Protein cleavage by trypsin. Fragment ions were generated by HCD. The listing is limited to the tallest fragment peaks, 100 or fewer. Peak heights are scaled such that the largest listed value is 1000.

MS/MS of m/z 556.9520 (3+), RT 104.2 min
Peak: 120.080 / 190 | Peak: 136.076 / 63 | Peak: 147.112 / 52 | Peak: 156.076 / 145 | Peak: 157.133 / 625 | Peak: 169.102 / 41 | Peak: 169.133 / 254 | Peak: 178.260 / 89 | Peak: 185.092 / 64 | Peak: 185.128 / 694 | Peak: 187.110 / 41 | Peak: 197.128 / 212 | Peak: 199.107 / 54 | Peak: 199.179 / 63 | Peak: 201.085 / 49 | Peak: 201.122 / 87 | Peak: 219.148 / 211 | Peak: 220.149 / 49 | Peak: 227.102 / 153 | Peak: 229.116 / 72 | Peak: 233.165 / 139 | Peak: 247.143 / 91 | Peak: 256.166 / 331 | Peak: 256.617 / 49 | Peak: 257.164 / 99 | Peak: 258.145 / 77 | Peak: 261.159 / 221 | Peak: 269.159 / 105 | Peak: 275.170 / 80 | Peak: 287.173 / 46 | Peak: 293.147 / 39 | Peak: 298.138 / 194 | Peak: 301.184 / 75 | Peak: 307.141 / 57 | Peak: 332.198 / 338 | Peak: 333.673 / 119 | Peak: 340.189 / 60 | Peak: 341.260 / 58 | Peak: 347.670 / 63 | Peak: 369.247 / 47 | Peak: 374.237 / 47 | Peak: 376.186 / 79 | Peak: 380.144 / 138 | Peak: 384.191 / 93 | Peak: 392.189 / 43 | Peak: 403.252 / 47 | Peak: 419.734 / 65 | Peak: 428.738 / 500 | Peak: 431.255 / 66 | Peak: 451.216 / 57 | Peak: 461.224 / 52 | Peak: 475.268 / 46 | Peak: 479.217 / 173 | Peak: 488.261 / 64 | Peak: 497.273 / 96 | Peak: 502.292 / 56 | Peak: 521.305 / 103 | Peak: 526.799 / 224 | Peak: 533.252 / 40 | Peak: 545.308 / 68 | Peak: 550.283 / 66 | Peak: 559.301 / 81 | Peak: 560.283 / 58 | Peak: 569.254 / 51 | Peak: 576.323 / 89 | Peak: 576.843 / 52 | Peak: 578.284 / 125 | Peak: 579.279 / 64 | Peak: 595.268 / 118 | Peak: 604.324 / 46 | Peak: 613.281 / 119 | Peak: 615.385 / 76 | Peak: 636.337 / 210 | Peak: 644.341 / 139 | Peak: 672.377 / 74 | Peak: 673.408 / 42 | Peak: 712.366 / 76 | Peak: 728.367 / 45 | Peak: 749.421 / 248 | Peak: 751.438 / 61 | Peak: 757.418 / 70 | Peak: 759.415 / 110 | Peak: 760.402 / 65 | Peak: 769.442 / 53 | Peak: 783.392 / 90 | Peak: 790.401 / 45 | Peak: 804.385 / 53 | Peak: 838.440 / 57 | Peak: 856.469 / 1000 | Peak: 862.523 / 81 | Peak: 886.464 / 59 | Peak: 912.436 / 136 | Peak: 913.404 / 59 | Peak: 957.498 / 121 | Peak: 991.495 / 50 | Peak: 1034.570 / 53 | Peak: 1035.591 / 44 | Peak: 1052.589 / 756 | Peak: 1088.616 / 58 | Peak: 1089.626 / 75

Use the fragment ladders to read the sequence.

Converting the precursor at m/z 556.9520 (3+) to neutral mass gives 1667.834 Da.

Reading from the C-terminal end, the y series starts at water plus a proton (19.018):
y1 156.076: +137.058 = H
y2 269.159: +113.083 = L/I
y3 384.191: +115.032 = D
y4 497.273: +113.082 = L/I
y5 644.341: +147.068 = F
y6 757.418: +113.077 = L/I
y7 886.464: +129.046 = E
y8 957.498: +71.034 = A
Gap from the last y ion to MH+: 711.34 = an unresolved gap

b ladder, read from the N-terminal end, beginning with a proton (1.007):
b? 613.281: +612.274 = an unresolved gap
b? 783.392: +170.111 = a gap that may be A + V, or G + L/I (this step gives no order)
b? 912.436: +129.044 = E

Given the precursor mass, the b ion at 613.281 and the y ion at 957.498 break bonds that are 99.07 apart: V

Reading, N- to C-terminus: [612.274]VAELFLDLH (unresolved stretches are given as masses). L is written for L/I.

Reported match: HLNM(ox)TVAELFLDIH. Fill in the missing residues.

HLNM(ox)T weighs 612.269, for the gap of 612.274.
Whole peptide: calculated 1667.834 Da, measured 1667.834.

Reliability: 99%
Peak assignments: F immonium 120.08 | y1 156.08 | b4^2 256.62 | y2 269.16 | b5-H2O^2 298.14 | b5^2 307.14 | b6-H2O^2 347.67 | y3 384.19 | b7^2 392.19 | y4 497.27 | b10-NH3^2 578.28 | b5-H2O 595.27 | b5 613.28 | y5 644.34 | y6 757.42 | b7 783.39 | y7 886.46 | b8 912.44 | y8 957.50